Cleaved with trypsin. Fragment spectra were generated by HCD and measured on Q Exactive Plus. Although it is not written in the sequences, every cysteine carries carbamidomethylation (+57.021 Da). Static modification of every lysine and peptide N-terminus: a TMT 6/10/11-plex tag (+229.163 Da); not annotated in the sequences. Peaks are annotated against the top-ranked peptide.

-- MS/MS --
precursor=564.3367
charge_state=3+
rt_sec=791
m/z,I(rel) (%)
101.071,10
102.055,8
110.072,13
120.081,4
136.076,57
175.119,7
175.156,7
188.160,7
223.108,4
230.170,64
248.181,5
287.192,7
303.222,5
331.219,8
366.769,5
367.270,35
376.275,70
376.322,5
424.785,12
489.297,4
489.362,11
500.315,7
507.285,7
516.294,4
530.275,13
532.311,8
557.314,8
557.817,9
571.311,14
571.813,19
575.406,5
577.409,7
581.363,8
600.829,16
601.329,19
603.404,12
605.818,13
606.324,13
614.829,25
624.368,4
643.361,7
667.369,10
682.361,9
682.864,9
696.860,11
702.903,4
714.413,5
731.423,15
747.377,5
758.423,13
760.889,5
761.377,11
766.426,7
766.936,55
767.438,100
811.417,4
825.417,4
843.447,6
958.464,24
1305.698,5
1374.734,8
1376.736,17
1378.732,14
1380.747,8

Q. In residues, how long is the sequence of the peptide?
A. It contains 10 residues.

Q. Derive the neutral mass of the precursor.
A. Multiplying (m/z − 1.00728) by 3 gives a neutral mass of 1689.988 Da.

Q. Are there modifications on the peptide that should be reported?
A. No, nothing to report.

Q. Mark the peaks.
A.
mz,ion
102.055,imm(E)
230.170,cleaved tag
287.192,b1
367.270,y2(2+)
376.275,y1
424.785,y3(2+)
489.297,y4(2+)
530.275,b4
581.363,y6(2+)
643.361,b5
702.903,y9(2+)
825.417,b7-18
843.447,b7
958.464,b8

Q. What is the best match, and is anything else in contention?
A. GGGELAEDKK
Assignment confidence: 0.99
Also possible: none found

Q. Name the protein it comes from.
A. ATPase family, AAA domain containing 5 (ATAD5, A0A8V1ADY7), residues 153 to 162.